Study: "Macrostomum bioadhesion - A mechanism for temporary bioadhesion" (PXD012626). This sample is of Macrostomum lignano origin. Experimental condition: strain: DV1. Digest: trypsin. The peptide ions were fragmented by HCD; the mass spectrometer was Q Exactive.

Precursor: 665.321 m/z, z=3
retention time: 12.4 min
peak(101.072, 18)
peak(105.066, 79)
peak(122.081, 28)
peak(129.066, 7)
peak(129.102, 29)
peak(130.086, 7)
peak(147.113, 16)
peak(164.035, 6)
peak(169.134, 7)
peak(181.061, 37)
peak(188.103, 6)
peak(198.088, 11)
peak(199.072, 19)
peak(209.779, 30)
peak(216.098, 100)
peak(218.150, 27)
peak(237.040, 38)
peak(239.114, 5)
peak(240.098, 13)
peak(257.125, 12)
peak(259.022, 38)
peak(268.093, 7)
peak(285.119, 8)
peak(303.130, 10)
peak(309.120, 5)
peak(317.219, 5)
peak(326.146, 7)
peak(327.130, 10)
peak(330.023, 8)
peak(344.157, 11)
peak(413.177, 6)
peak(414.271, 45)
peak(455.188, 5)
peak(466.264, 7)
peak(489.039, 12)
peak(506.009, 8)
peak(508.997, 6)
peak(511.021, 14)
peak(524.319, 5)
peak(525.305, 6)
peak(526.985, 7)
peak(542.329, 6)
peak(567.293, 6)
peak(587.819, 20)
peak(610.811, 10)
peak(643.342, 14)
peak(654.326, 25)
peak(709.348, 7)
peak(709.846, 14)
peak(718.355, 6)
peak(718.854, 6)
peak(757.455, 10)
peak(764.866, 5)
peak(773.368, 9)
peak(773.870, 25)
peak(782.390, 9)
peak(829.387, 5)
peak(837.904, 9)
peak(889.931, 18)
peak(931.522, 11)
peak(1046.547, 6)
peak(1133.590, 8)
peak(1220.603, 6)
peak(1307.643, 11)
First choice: SQSQQQSSSDSSSKQPVAK - 0.99
Chemical formula: C78H132N26O35
Theoretical neutral mass: 1992.9348 Da
Share of listed intensity explained: 56%
Backbone bonds with an ion: 15 of 18
Order taken from the database: S1-Q2, S13-K14
Peak assignments: 101.072 Imm-Q; 129.102 y1-H2O; 130.086 y1-NH3; 147.113 y1; 188.103 a2; 198.088 b2-H2O; 199.072 b2-NH3; 216.098 b2; 218.150 y2; 257.125 int. QQ; 285.119 b3-H2O; 303.130 b3; 317.219 y3; 326.146 int. QSQ-H2O; 344.157 int. QSQ; 413.177 b4-H2O; 414.271 y4; 466.264 y9++; 525.305 y5-NH3; 542.329 y5; 567.293 y11++; 610.811 y12++; 654.326 y13++; 709.348 y14-H2O++; 709.846 y14-NH3++; 718.355 y14++; 718.854 y14++ isotope; 757.455 y7; 773.870 y15-NH3++; 782.390 y15++; 837.904 y16-NH3++; 889.931 y17++; 931.522 y9; 1046.547 y10; 1133.590 y11; 1220.603 y12; 1307.643 y13